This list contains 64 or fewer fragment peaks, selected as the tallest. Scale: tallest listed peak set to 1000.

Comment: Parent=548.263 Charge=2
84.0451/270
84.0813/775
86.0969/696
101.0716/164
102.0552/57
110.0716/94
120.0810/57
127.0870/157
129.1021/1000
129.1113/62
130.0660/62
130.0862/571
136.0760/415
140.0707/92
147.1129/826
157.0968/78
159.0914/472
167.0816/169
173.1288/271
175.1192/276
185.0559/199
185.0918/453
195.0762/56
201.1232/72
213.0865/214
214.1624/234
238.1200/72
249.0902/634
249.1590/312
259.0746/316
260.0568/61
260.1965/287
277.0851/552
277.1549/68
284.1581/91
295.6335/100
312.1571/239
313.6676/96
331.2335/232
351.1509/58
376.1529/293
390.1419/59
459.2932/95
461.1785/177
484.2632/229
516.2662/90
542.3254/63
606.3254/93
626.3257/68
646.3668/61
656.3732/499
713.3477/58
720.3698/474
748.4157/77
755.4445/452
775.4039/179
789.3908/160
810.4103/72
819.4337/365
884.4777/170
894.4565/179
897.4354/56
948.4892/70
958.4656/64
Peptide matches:
1. M(ox)EVNM(ox)QALK: very strong
Mods: oxidation on M1 and oxidation on M5
Matched intensity: 65%
Order not fixed by the main ion series: none
What each peak is:
mz,ion
84.0451,imm(E-H2O)
84.0813,imm(K-NH3)
86.0969,imm(L/I)
101.0716,imm(Q)
102.0552,imm(E)
129.1021,y1-H2O
130.0862,y1-NH3
147.1129,y1
213.0865,b2-CH4SO
249.0902,a2
259.0746,b2-H2O
260.1965,y2
277.0851,b2
312.1571,b3-CH4SO
331.2335,y3
376.1529,b3
390.1419,internal NM(ox)Q
459.2932,y4
461.1785,internal NM(ox)QA
516.2662,p-CH4SO++
542.3254,y5-CH4SO
606.3254,y5
656.3732,y6-CH4SO
720.3698,y6
755.4445,y7-CH4SO
819.4337,y7
884.4777,y8-CH4SO
948.4892,y8

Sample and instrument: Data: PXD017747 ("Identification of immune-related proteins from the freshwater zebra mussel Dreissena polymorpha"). organism=Dreissena polymorpha. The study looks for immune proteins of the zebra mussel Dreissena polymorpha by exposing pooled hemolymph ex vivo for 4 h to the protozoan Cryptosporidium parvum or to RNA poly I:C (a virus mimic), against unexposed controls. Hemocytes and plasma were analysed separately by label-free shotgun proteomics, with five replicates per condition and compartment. Protease: trypsin. Note that the instrument was Q Exactive HF.